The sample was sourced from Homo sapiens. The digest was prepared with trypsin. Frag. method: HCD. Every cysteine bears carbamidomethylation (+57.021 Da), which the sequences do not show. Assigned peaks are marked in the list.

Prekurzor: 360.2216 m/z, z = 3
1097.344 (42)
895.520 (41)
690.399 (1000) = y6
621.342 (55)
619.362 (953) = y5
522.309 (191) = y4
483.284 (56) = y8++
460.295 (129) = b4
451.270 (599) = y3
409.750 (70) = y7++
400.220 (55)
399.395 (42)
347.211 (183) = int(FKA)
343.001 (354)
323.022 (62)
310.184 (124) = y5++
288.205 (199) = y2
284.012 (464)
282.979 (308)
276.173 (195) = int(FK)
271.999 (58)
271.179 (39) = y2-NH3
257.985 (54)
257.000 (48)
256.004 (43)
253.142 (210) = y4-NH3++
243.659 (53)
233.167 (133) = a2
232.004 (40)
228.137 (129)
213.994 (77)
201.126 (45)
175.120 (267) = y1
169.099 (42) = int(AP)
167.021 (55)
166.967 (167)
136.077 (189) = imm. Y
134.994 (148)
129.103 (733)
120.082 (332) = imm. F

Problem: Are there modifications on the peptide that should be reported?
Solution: Nope.

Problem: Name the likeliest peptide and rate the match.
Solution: LFKAPAYIR (near certain, 99%)

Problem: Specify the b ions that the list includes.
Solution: b4.